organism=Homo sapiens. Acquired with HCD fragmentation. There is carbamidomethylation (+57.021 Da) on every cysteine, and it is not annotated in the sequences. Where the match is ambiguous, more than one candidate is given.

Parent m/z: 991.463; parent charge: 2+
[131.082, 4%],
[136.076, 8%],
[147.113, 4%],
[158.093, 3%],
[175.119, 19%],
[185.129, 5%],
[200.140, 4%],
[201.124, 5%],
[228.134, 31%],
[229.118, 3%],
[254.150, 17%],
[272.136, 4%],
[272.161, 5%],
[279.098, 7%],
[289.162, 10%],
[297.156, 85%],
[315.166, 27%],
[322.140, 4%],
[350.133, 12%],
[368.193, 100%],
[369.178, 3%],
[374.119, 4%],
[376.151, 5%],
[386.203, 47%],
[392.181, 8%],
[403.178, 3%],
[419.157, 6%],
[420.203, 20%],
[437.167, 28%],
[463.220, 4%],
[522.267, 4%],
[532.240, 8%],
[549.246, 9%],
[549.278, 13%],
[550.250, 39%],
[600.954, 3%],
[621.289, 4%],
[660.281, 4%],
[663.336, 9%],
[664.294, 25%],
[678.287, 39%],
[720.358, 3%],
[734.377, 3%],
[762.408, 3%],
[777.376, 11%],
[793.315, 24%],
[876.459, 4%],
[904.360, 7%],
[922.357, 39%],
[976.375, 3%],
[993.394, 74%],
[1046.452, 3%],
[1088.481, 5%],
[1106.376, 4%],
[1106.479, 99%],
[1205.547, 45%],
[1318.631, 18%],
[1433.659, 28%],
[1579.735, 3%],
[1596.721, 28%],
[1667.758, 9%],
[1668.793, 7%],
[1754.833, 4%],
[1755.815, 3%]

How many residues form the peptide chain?
It has 17 residues.

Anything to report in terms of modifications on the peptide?
Yes, modified as follows: carbamylation on the N-terminus.

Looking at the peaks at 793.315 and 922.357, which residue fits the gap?
The residue mass of glutamate (E) is 129.043, which matches the gap of 129.042.

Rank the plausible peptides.
[+43.0058]-ALSAYDLVLAEDEEMNR [99%]

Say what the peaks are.
136.08  imm. Y
158.09  y1-NH3+
175.12  y1+
185.13  internal LA
200.14  a2+
201.12  internal LS
228.13  b2+
229.12  internal DL
254.15  internal LSA-H2O
272.14  y2-NH3+
272.16  internal LSA
279.10  internal YD
289.16  y2+
297.16  b3-H2O+
315.17  b3+
322.14  internal SAY
350.13  internal AYD
368.19  b4-H2O+
374.12  internal EDE
386.20  b4+
392.18  internal YDL
403.18  y3-NH3+
420.20  y3+
437.17  internal SAYD
463.22  internal AYDL
549.25  y4+
660.28  y5-H2O+
664.29  b6+
678.29  y5+
777.38  b7+
793.32  y6+
922.36  y7+
976.38  y8-NH3+
993.39  y8+
1106.48  y9+
1205.55  y10+
1318.63  y11+
1596.72  y13+
1667.76  y14+

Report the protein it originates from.
Guanine nucleotide-binding protein G(i) subunit alpha-2 (GNAI2, P04899), residues 227 to 243.

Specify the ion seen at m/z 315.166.
That's b3+ at m/z 315.166, in other words the first 3 residues (ALS), charge 1+.

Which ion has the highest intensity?
m/z 368.193: b4-H2O+, the first 4 residues (ALSA), charge 1+ after loss of water.

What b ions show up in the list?
b2, b3, b4, b6 and b7.